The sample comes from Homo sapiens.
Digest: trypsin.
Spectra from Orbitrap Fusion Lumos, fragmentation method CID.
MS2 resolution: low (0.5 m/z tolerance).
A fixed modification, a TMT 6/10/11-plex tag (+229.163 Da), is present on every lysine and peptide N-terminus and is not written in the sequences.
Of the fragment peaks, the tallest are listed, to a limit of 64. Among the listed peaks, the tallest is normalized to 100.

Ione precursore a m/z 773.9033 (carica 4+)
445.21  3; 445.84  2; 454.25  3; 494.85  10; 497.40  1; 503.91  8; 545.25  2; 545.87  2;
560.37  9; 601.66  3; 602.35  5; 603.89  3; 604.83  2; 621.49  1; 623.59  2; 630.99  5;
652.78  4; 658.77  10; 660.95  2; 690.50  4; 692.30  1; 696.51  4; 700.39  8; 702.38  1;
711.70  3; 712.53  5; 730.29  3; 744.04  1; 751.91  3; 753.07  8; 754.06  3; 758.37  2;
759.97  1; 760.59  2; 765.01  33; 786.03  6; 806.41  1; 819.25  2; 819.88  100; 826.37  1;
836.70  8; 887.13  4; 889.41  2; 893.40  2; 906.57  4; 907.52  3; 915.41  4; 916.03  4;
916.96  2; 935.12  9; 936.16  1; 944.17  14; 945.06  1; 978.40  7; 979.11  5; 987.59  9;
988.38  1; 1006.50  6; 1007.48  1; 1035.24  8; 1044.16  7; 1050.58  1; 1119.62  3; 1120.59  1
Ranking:
#1 DLYANTVLSGGTTM(+15.99)YPGIADRM(+15.99)QK, secure
Mass error: +3.8 ppm; Explained intensity: 25%
Peak identities:
- y(12) 2+, 836.70
- y(13) 2+, 887.13
- y(14) 2+, 915.41
- y(15) 2+, 944.17
- y(16) 2+, 987.59
- y(16) 3+, 658.77
- y(17) 2+, 1044.16
- b(7), 1006.50
- b(8), 1119.62
- b(8) 2+, 560.37
- y(15)-H2O 2+, 935.12
- y(17)-H2O 2+, 1035.24
- b(7) iso1, 1007.48
- b(8) iso1, 1120.59